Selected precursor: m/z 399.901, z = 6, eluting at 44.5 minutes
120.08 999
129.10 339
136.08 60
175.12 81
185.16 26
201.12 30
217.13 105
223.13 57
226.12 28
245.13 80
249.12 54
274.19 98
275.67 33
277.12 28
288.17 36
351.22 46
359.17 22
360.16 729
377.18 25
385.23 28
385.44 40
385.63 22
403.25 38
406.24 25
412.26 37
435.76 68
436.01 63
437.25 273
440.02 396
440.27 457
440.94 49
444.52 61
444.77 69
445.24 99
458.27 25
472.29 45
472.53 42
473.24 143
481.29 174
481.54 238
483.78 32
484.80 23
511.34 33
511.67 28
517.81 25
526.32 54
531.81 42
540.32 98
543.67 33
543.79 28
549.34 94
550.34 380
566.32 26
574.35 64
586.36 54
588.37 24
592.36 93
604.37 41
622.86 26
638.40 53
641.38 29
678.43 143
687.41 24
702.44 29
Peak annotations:
- 175.12: y1
- 274.19: y2
- 437.25: y3
- 550.34: y4
- 275.67: y4++
- 678.43: y5
- 574.35: y9++
- 638.40: y10++
- 702.44: y11++
- 549.34: y13+++
- 592.36: y14+++
- 641.38: y15+++
- 245.13: b2
- 360.16: b3
- 473.24: b4
- 444.77: y7-NH3++
- 217.13: a2
- 445.24: a4
- 249.12: internal FE-CO
- 277.12: internal FE
- 120.08: imm(F)
- 136.08: imm(Y)
Proposed peptide: PFDLFENKKKKNNIKLYVR
Chance of being right: 0.99
PTMs: none
Monoisotopic mass: 2393.3583 Da
Matched intensity: 55%
Neutral mass: 2393.362 Da
Order not shown by the fragments: P1-F2, N7-K8, K11-I14

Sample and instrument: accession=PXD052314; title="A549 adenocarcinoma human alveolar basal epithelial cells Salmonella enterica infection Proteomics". The study's record names Escherichia coli and Homo sapiens. Sample conditions: strain: A549; material: cells. These are peptides measured without any protease digest. Instrument = Orbitrap Exploris 480; fragmentation = HCD.